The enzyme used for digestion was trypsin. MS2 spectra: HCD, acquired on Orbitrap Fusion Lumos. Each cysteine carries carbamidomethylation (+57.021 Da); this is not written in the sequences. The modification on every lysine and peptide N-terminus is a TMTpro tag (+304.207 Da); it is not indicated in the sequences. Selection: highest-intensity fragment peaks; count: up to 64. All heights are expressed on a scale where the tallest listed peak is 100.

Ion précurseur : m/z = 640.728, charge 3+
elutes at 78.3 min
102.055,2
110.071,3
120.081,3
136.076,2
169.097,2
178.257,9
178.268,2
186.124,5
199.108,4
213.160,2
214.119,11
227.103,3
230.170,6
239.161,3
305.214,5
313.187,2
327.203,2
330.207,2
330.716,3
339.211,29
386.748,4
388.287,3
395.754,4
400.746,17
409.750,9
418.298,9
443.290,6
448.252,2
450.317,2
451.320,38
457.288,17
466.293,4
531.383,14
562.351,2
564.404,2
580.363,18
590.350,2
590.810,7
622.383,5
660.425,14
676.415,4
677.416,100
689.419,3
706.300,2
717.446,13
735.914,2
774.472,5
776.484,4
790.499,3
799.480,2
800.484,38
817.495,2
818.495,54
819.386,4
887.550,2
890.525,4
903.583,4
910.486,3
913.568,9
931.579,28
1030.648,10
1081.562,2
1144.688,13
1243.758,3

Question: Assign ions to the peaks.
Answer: y1 at 451.32 | y2 at 580.36 | y3 at 677.42 | y3^2+ at 339.21 | y4 at 776.48 | y5 at 890.53 | b1 at 418.30 | b2 at 531.38 | b3 at 660.43 | b4 at 717.45 | b5 at 818.50 | b6 at 931.58 | b7 at 1030.65 | b8 at 1144.69 | b9 at 1243.76 | y2-H2O at 562.35 | y3-H2O^2+ at 330.21 | b5-H2O at 800.48 | b6-H2O at 913.57 | a5 at 790.50 | a6 at 903.58 | int. VN-CO at 186.12 | int. PE-CO at 199.11 | int. IV at 213.16 | int. VN at 214.12 | int. PE at 227.10 | int. VNV at 313.19 | int. IVN at 327.20 | immonium E at 102.06 | cleaved tag at 305.21

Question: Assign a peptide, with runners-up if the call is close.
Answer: LLEGTIVNVPEK [99%]

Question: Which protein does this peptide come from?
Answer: ATP-dependent clpX-like chaperone, mitochondrial (Clpx, Q9JHS4), residues 388 to 399.

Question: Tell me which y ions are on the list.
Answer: y1, y2, y3, y4 and y5.

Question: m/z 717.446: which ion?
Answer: m/z 717.446 is assigned as b4, that is, the first 4 residues (LLEG), charge 1+.

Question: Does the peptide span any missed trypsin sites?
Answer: None were missed.